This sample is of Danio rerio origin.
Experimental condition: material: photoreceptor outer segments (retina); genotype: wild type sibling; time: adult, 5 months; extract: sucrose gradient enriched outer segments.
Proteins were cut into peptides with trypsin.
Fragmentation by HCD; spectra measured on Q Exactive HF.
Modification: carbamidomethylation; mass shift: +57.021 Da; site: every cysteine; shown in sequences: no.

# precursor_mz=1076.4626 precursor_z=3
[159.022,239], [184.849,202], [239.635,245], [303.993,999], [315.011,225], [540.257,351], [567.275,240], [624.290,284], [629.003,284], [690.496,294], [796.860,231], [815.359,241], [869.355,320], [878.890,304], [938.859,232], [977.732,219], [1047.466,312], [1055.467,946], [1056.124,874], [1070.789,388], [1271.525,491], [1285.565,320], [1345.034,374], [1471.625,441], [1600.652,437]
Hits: {"MTVAHM[+15.9949]WFDNQIHEADTTEDQSGASFDK": "strong"}
Modifications: oxidation on M6
Precursor error: +1.6 ppm
Explained intensity: 32%
Bonds covered: 7 of 27
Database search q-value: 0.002
Protein: Sodium/potassium-transporting ATPase subunit alpha (atp1a3a, Q6P271)
Neutral mass: 3226.366 Da
Order not fixed by the main ion series: M1-H5, M6-I12, A15-D16, T17-S22, A24-K28
Ions assigned: 567.275: y5 | 624.290: y6 | 1285.565: y12 | 1471.625: y14 | 1600.652: y15 | 869.355: y16++ | 540.257: b5 | 878.890: b14++ | 1070.789: p-NH3+++